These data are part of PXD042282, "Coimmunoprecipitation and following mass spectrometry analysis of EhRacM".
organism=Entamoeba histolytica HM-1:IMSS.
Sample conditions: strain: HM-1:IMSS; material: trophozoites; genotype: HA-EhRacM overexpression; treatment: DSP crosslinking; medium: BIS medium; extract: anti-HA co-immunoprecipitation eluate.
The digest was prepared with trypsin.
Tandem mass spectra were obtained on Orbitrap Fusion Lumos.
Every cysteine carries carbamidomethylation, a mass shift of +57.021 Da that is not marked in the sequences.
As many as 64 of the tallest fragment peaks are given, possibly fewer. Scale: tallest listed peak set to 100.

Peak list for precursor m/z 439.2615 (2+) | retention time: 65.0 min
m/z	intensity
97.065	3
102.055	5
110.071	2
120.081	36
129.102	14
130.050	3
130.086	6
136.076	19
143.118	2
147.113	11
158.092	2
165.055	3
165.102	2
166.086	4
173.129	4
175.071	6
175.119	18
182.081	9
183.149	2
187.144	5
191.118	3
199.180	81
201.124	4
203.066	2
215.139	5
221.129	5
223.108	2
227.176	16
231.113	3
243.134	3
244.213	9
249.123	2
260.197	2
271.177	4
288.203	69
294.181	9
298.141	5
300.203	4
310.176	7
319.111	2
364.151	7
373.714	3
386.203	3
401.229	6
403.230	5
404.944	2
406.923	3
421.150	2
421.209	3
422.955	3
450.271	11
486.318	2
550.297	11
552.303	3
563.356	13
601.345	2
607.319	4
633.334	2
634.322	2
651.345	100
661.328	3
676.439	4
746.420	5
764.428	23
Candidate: IITFDLR
Probability correct: 99%
Elemental formula: C41H68N10O11; Mass error: +1.8 ppm; Bonds covered: 6 of 6; Organism: Entamoeba histolytica; Order not shown by the fragments: none
Peak identities: y1+ = 175.119; y2+ = 288.203; y3+ = 403.230; y4+ = 550.297; y5+ = 651.345; y6+ = 764.428; b2+ = 227.176; y1-NH3+ = 158.092; y2-NH3+ = 271.177; y3-NH3+ = 386.203; y5-H2O+ = 633.334; y5-NH3+ = 634.322; y6-H2O+ = 746.420; y6-H2O++ = 373.714; a2+ = 199.180; int IT-CO = 187.144; int IT = 215.139; int TF-CO = 221.129; int TF-H2O = 231.113; int TF = 249.123; int TFD = 364.151; imm(F) = 120.081